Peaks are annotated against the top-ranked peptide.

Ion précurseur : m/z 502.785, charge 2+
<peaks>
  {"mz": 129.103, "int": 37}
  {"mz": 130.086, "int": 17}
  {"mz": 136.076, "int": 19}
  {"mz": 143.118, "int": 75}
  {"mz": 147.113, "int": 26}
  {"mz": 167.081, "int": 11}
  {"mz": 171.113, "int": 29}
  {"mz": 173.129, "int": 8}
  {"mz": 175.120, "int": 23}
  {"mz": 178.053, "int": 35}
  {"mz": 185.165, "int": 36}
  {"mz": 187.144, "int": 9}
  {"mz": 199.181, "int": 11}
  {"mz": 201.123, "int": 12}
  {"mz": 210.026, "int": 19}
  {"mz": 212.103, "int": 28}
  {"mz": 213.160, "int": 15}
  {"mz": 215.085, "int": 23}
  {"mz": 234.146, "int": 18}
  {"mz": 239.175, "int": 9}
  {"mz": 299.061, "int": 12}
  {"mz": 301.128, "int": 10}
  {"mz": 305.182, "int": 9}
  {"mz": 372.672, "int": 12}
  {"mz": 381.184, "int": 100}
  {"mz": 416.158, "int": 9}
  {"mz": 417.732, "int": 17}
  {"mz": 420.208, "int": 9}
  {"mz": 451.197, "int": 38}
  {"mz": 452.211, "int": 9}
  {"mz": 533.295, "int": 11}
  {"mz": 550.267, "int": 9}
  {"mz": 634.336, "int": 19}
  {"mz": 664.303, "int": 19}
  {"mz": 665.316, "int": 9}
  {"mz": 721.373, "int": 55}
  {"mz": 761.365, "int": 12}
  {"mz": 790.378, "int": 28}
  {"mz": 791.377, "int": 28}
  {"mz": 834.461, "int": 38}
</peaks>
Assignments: y1 +K 147.113 | y2 +S 234.146 | y3 +A 305.182 | y4 +D 420.208 | y5 +I 533.295 | y6 +T 634.336 | y7 +S 721.373 | y8 +L 834.461 | y8^2+ 417.732 | b2 +GI 171.113 | y1-H2O 129.103 | y1-NH3 130.086 | a2 143.118
Shortlist:
* GILSTIDASK (confidence 0.99)
PTMs: none; Calculated monoisotopic mass: 1003.5550 Da; Cleavages seen: 8 of 9; Source protein: Adenylate kinase (adkA, Q54QJ9); Species: Dictyostelium discoideum

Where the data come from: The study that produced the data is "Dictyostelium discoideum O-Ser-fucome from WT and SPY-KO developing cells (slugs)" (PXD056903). Sample: Dictyostelium discoideum. Sample details: strain: AX3; genotype: wild type; treatment: immunoprecipitation with anti-O-Ser-fucose antibody; extract: anti-FOS immunoprecipitate. enzyme=trypsin. Spectra from Q Exactive Plus, fragmentation method HCD.